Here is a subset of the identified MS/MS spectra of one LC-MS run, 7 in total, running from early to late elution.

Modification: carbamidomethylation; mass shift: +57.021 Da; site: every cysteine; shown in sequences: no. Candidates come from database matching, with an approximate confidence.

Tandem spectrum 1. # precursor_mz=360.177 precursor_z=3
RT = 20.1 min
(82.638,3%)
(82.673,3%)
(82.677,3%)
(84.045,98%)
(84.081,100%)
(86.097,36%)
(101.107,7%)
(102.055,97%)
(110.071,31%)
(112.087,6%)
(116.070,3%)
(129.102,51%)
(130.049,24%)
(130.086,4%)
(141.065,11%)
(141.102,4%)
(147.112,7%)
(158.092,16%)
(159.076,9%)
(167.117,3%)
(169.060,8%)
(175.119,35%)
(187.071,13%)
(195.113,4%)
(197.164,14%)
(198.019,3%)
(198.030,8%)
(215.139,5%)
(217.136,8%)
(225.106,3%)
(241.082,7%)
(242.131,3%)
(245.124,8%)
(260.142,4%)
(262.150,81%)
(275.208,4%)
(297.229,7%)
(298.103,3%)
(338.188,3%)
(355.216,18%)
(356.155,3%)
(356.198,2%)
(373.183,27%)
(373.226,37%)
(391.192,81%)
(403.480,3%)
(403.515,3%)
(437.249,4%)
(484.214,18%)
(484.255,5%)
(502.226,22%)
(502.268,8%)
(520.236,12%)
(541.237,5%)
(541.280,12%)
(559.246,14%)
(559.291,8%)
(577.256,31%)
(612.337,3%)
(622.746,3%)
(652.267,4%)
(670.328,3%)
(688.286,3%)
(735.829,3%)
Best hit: KMLEGEESR, firm, 99%
Assignments:
(82.638,3%) (unassigned)
(82.673,3%) (unassigned)
(82.677,3%) (unassigned)
(84.045,98%) (immonium E-H2O)
(84.081,100%) (immonium K-NH3)
(86.097,36%) (immonium L/I)
(101.107,7%) (a1)
(102.055,97%) (immonium E)
(110.071,31%) (unassigned)
(112.087,6%) (immonium R-NH3)
(116.070,3%) (unassigned)
(129.102,51%) (unassigned)
(130.049,24%) (unassigned)
(130.086,4%) (unassigned)
(141.065,11%) (unassigned)
(141.102,4%) (unassigned)
(147.112,7%) (unassigned)
(158.092,16%) (y1-NH3)
(159.076,9%) (int(EG-CO))
(167.117,3%) (unassigned)
(169.060,8%) (int(EG-H2O))
(175.119,35%) (y1)
(187.071,13%) (int(EG))
(195.113,4%) (unassigned)
(197.164,14%) (unassigned)
(198.019,3%) (unassigned)
(198.030,8%) (unassigned)
(215.139,5%) (unassigned)
(217.136,8%) (unassigned)
(225.106,3%) (unassigned)
(241.082,7%) (unassigned)
(242.131,3%) (b2-H2O)
(245.124,8%) (y2-NH3)
(260.142,4%) (b2)
(262.150,81%) (y2)
(275.208,4%) (unassigned)
(297.229,7%) (unassigned)
(298.103,3%) (unassigned)
(338.188,3%) (unassigned)
(355.216,18%) (b3-H2O)
(356.155,3%) (unassigned)
(356.198,2%) (b3-NH3)
(373.183,27%) (y3-H2O)
(373.226,37%) (b3)
(391.192,81%) (y3)
(403.480,3%) (unassigned)
(403.515,3%) (unassigned)
(437.249,4%) (unassigned)
(484.214,18%) (unassigned)
(484.255,5%) (b4-H2O)
(502.226,22%) (y4-H2O)
(502.268,8%) (b4)
(520.236,12%) (y4)
(541.237,5%) (unassigned)
(541.280,12%) (b5-H2O)
(559.246,14%) (y5-H2O)
(559.291,8%) (b5)
(577.256,31%) (y5)
(612.337,3%) (unassigned)
(622.746,3%) (unassigned)
(652.267,4%) (unassigned)
(670.328,3%) (b6-H2O)
(688.286,3%) (y6-H2O)
(735.829,3%) (unassigned)

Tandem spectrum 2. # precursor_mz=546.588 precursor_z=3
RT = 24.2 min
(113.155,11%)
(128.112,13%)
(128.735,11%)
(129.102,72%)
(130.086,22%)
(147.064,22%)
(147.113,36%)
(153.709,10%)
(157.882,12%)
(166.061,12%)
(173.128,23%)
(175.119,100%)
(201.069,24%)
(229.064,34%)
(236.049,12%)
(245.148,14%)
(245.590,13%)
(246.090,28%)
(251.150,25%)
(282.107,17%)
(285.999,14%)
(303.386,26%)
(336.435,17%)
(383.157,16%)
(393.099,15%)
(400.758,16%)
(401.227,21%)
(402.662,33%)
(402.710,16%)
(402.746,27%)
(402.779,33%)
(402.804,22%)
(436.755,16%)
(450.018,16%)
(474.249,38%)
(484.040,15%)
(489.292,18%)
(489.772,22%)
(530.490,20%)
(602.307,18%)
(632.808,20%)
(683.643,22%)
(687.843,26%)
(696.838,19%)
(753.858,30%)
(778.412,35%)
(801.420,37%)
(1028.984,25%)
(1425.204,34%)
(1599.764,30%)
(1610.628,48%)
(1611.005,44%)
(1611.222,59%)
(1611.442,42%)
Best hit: MNQTTDESLEASRR, good, 90%
Assignments:
(113.155,11%) (unassigned)
(128.112,13%) (unassigned)
(128.735,11%) (unassigned)
(129.102,72%) (unassigned)
(130.086,22%) (unassigned)
(147.064,22%) (unassigned)
(147.113,36%) (unassigned)
(153.709,10%) (unassigned)
(157.882,12%) (unassigned)
(166.061,12%) (unassigned)
(173.128,23%) (unassigned)
(175.119,100%) (y1)
(201.069,24%) (unassigned)
(229.064,34%) (b2-NH3)
(236.049,12%) (unassigned)
(245.148,14%) (y4(2+))
(245.590,13%) (unassigned)
(246.090,28%) (b2)
(251.150,25%) (unassigned)
(282.107,17%) (unassigned)
(285.999,14%) (unassigned)
(303.386,26%) (unassigned)
(336.435,17%) (unassigned)
(383.157,16%) (unassigned)
(393.099,15%) (unassigned)
(400.758,16%) (unassigned)
(401.227,21%) (y3-NH3)
(402.662,33%) (unassigned)
(402.710,16%) (unassigned)
(402.746,27%) (unassigned)
(402.779,33%) (unassigned)
(402.804,22%) (unassigned)
(436.755,16%) (unassigned)
(450.018,16%) (unassigned)
(474.249,38%) (y8(2+))
(484.040,15%) (unassigned)
(489.292,18%) (y4)
(489.772,22%) (unassigned)
(530.490,20%) (unassigned)
(602.307,18%) (unassigned)
(632.808,20%) (y11(2+))
(683.643,22%) (unassigned)
(687.843,26%) (unassigned)
(696.838,19%) (y12(2+))
(753.858,30%) (y13(2+))
(778.412,35%) (unassigned)
(801.420,37%) (y7-NH3)
(1028.984,25%) (unassigned)
(1425.204,34%) (unassigned)
(1599.764,30%) (unassigned)
(1610.628,48%) (unassigned)
(1611.005,44%) (unassigned)
(1611.222,59%) (unassigned)
(1611.442,42%) (unassigned)

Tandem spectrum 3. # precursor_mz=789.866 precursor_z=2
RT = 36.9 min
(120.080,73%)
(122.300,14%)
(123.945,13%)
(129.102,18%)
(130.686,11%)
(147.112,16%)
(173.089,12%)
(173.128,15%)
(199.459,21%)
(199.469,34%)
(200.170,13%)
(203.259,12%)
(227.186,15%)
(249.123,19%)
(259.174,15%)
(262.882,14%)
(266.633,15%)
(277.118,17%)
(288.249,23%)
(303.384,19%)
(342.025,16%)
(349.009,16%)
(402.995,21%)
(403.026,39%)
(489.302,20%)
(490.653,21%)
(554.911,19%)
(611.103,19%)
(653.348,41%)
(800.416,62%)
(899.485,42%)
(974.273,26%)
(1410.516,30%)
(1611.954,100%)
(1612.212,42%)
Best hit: FESSNDVFHQAAAR, good, 90%
Assignments:
(120.080,73%) (immonium F)
(122.300,14%) (unassigned)
(123.945,13%) (unassigned)
(129.102,18%) (unassigned)
(130.686,11%) (unassigned)
(147.112,16%) (unassigned)
(173.089,12%) (unassigned)
(173.128,15%) (unassigned)
(199.459,21%) (unassigned)
(199.469,34%) (unassigned)
(200.170,13%) (unassigned)
(203.259,12%) (unassigned)
(227.186,15%) (unassigned)
(249.123,19%) (a2)
(259.174,15%) (unassigned)
(262.882,14%) (unassigned)
(266.633,15%) (unassigned)
(277.118,17%) (b2)
(288.249,23%) (unassigned)
(303.384,19%) (unassigned)
(342.025,16%) (unassigned)
(349.009,16%) (unassigned)
(402.995,21%) (unassigned)
(403.026,39%) (unassigned)
(489.302,20%) (unassigned)
(490.653,21%) (unassigned)
(554.911,19%) (unassigned)
(611.103,19%) (unassigned)
(653.348,41%) (y6)
(800.416,62%) (y7)
(899.485,42%) (y8)
(974.273,26%) (unassigned)
(1410.516,30%) (unassigned)
(1611.954,100%) (unassigned)
(1612.212,42%) (unassigned)

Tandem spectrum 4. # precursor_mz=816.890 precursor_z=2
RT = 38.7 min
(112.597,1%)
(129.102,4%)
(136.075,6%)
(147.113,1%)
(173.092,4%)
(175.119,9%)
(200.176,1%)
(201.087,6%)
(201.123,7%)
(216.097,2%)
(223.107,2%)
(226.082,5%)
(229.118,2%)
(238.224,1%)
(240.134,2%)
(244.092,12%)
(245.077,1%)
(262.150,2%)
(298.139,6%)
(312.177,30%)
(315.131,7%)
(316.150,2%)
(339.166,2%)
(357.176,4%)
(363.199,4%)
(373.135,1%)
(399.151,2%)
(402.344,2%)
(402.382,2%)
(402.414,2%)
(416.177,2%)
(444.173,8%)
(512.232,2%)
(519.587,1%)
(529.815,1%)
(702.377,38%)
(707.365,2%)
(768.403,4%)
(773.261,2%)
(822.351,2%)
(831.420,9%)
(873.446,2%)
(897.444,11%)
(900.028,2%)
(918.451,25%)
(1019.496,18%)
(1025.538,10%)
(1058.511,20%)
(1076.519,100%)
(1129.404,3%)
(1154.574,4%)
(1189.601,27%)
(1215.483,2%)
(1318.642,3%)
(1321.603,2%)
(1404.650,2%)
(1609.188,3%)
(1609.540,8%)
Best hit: AENELGTSEPLETSR, firm, 99%
Assignments:
(112.597,1%) (unassigned)
(129.102,4%) (unassigned)
(136.075,6%) (unassigned)
(147.113,1%) (unassigned)
(173.092,4%) (a2)
(175.119,9%) (y1)
(200.176,1%) (unassigned)
(201.087,6%) (b2)
(201.123,7%) (unassigned)
(216.097,2%) (int(EN-CO))
(223.107,2%) (unassigned)
(226.082,5%) (int(EN-H2O))
(229.118,2%) (unassigned)
(238.224,1%) (unassigned)
(240.134,2%) (unassigned)
(244.092,12%) (int(EN))
(245.077,1%) (unassigned)
(262.150,2%) (y2)
(298.139,6%) (unassigned)
(312.177,30%) (unassigned)
(315.131,7%) (b3)
(316.150,2%) (unassigned)
(339.166,2%) (int(NEL-H2O))
(357.176,4%) (int(NEL))
(363.199,4%) (y3)
(373.135,1%) (int(ENE))
(399.151,2%) (unassigned)
(402.344,2%) (unassigned)
(402.382,2%) (unassigned)
(402.414,2%) (unassigned)
(416.177,2%) (a4)
(444.173,8%) (b4)
(512.232,2%) (unassigned)
(519.587,1%) (unassigned)
(529.815,1%) (unassigned)
(702.377,38%) (y6)
(707.365,2%) (unassigned)
(768.403,4%) (unassigned)
(773.261,2%) (unassigned)
(822.351,2%) (unassigned)
(831.420,9%) (y7)
(873.446,2%) (unassigned)
(897.444,11%) (unassigned)
(900.028,2%) (unassigned)
(918.451,25%) (y8)
(1019.496,18%) (y9)
(1025.538,10%) (unassigned)
(1058.511,20%) (y10-H2O)
(1076.519,100%) (y10)
(1129.404,3%) (unassigned)
(1154.574,4%) (unassigned)
(1189.601,27%) (y11)
(1215.483,2%) (unassigned)
(1318.642,3%) (y12)
(1321.603,2%) (unassigned)
(1404.650,2%) (unassigned)
(1609.188,3%) (unassigned)
(1609.540,8%) (unassigned)

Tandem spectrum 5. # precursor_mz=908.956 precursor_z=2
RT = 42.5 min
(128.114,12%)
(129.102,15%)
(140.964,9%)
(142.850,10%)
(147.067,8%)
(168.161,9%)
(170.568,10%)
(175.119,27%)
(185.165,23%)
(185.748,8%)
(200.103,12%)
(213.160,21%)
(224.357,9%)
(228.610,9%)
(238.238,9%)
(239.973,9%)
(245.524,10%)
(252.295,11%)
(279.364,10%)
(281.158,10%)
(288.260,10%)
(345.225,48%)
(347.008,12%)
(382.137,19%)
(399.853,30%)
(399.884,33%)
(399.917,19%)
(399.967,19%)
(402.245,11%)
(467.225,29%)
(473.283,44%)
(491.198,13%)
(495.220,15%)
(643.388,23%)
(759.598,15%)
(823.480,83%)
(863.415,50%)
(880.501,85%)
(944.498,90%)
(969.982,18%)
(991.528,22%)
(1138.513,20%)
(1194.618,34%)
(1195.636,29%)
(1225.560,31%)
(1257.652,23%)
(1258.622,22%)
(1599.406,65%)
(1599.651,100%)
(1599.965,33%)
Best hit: LVAGAM[Oxidation]GEQGPM[Oxidation]GIQGIR, good, 90%
Assignments:
(128.114,12%) (unassigned)
(129.102,15%) (unassigned)
(140.964,9%) (unassigned)
(142.850,10%) (unassigned)
(147.067,8%) (unassigned)
(168.161,9%) (unassigned)
(170.568,10%) (unassigned)
(175.119,27%) (y1)
(185.165,23%) (a2)
(185.748,8%) (unassigned)
(200.103,12%) (int(AGA))
(213.160,21%) (b2)
(224.357,9%) (unassigned)
(228.610,9%) (unassigned)
(238.238,9%) (unassigned)
(239.973,9%) (unassigned)
(245.524,10%) (unassigned)
(252.295,11%) (unassigned)
(279.364,10%) (unassigned)
(281.158,10%) (unassigned)
(288.260,10%) (unassigned)
(345.225,48%) (y3)
(347.008,12%) (unassigned)
(382.137,19%) (unassigned)
(399.853,30%) (unassigned)
(399.884,33%) (unassigned)
(399.917,19%) (unassigned)
(399.967,19%) (unassigned)
(402.245,11%) (unassigned)
(467.225,29%) (unassigned)
(473.283,44%) (y4)
(491.198,13%) (unassigned)
(495.220,15%) (unassigned)
(643.388,23%) (y6)
(759.598,15%) (unassigned)
(823.480,83%) (y8-CH4SO)
(863.415,50%) (unassigned)
(880.501,85%) (y9-CH4SO)
(944.498,90%) (y9)
(969.982,18%) (unassigned)
(991.528,22%) (unassigned)
(1138.513,20%) (unassigned)
(1194.618,34%) (y12-CH4SO)
(1195.636,29%) (unassigned)
(1225.560,31%) (unassigned)
(1257.652,23%) (unassigned)
(1258.622,22%) (y12)
(1599.406,65%) (unassigned)
(1599.651,100%) (unassigned)
(1599.965,33%) (unassigned)

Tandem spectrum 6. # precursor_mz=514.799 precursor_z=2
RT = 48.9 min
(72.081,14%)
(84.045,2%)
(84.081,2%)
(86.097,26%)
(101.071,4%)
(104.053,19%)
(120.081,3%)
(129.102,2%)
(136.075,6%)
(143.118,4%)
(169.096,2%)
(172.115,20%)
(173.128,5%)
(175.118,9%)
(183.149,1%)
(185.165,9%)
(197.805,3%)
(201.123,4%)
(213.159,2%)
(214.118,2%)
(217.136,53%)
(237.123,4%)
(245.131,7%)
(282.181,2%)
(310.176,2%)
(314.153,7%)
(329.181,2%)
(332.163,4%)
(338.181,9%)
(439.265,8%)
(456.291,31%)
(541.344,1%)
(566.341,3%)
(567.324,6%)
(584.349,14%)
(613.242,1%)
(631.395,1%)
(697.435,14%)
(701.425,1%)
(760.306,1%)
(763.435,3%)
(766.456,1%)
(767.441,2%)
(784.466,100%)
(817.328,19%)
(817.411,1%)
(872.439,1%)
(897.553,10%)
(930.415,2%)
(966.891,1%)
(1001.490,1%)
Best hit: MISLQPALR, firm, 99%
Assignments:
(72.081,14%) (unassigned)
(84.045,2%) (immonium Q-NH3)
(84.081,2%) (unassigned)
(86.097,26%) (immonium L/I)
(101.071,4%) (immonium Q)
(104.053,19%) (immonium M)
(120.081,3%) (unassigned)
(129.102,2%) (unassigned)
(136.075,6%) (unassigned)
(143.118,4%) (unassigned)
(169.096,2%) (int(PA))
(172.115,20%) (unassigned)
(173.128,5%) (int(IS-CO))
(175.118,9%) (y1)
(183.149,1%) (unassigned)
(185.165,9%) (unassigned)
(197.805,3%) (unassigned)
(201.123,4%) (int(IS))
(213.159,2%) (unassigned)
(214.118,2%) (unassigned)
(217.136,53%) (a2)
(237.123,4%) (unassigned)
(245.131,7%) (b2)
(282.181,2%) (int(PAL))
(310.176,2%) (unassigned)
(314.153,7%) (b3-H2O)
(329.181,2%) (int(SLQ))
(332.163,4%) (b3)
(338.181,9%) (unassigned)
(439.265,8%) (y4-NH3)
(456.291,31%) (y4)
(541.344,1%) (unassigned)
(566.341,3%) (unassigned)
(567.324,6%) (y5-NH3)
(584.349,14%) (y5)
(613.242,1%) (unassigned)
(631.395,1%) (unassigned)
(697.435,14%) (y6)
(701.425,1%) (unassigned)
(760.306,1%) (unassigned)
(763.435,3%) (unassigned)
(766.456,1%) (y7-H2O)
(767.441,2%) (y7-NH3)
(784.466,100%) (y7)
(817.328,19%) (unassigned)
(817.411,1%) (unassigned)
(872.439,1%) (unassigned)
(897.553,10%) (y8)
(930.415,2%) (unassigned)
(966.891,1%) (unassigned)
(1001.490,1%) (unassigned)
Likely interfering peptide: VLGFCDYR (2+, m/z 515.24): b2 (213.16), y2 (338.18), y4 (613.24), y5 (760.31), y6 (817.33), y7 (930.42)

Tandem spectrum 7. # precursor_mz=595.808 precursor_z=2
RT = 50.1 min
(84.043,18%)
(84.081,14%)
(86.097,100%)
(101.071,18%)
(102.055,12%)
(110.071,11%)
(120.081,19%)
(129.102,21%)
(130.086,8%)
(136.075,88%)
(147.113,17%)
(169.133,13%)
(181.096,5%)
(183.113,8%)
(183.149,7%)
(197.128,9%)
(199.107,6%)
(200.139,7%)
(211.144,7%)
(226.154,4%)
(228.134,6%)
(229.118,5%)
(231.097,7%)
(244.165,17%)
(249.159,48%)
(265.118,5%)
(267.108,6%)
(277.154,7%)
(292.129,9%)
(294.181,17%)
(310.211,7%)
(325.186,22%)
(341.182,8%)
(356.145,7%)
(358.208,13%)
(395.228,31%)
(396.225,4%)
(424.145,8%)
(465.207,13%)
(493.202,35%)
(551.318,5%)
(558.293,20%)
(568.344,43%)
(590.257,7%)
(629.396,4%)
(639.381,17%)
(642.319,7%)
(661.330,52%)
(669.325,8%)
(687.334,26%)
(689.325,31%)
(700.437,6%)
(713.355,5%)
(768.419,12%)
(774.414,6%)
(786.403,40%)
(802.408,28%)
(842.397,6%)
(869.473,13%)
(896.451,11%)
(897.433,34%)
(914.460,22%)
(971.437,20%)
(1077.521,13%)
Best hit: LYQVEYTFK, firm, 99%
Assignments:
(84.043,18%) (immonium E-H2O)
(84.081,14%) (immonium K-NH3)
(86.097,100%) (immonium L/I)
(101.071,18%) (immonium Q)
(102.055,12%) (immonium E)
(110.071,11%) (unassigned)
(120.081,19%) (immonium F)
(129.102,21%) (y1-H2O)
(130.086,8%) (y1-NH3)
(136.075,88%) (immonium Y)
(147.113,17%) (y1)
(169.133,13%) (unassigned)
(181.096,5%) (unassigned)
(183.113,8%) (unassigned)
(183.149,7%) (unassigned)
(197.128,9%) (unassigned)
(199.107,6%) (unassigned)
(200.139,7%) (int(QV-CO))
(211.144,7%) (unassigned)
(226.154,4%) (unassigned)
(228.134,6%) (int(QV))
(229.118,5%) (int(VE))
(231.097,7%) (unassigned)
(244.165,17%) (unassigned)
(249.159,48%) (a2)
(265.118,5%) (int(YT))
(267.108,6%) (unassigned)
(277.154,7%) (b2)
(292.129,9%) (int(YQ))
(294.181,17%) (y2)
(310.211,7%) (unassigned)
(325.186,22%) (unassigned)
(341.182,8%) (unassigned)
(356.145,7%) (unassigned)
(358.208,13%) (unassigned)
(395.228,31%) (y3)
(396.225,4%) (unassigned)
(424.145,8%) (unassigned)
(465.207,13%) (unassigned)
(493.202,35%) (unassigned)
(551.318,5%) (unassigned)
(558.293,20%) (y4)
(568.344,43%) (unassigned)
(590.257,7%) (unassigned)
(629.396,4%) (unassigned)
(639.381,17%) (unassigned)
(642.319,7%) (unassigned)
(661.330,52%) (unassigned)
(669.325,8%) (y5-H2O)
(687.334,26%) (y5)
(689.325,31%) (unassigned)
(700.437,6%) (unassigned)
(713.355,5%) (unassigned)
(768.419,12%) (unassigned)
(774.414,6%) (unassigned)
(786.403,40%) (y6)
(802.408,28%) (unassigned)
(842.397,6%) (unassigned)
(869.473,13%) (unassigned)
(896.451,11%) (y7-H2O)
(897.433,34%) (b7)
(914.460,22%) (y7)
(971.437,20%) (unassigned)
(1077.521,13%) (y8)

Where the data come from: Taxon: Schistosoma mansoni. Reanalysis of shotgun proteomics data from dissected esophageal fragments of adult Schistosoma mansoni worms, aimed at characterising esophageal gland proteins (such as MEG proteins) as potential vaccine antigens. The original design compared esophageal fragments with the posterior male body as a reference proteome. Sample details: material: esophageal fragment of adult worm; time: adult, 45 days after mouse infection. Proteolytic enzyme: trypsin. MS instrument: Q Exactive HF.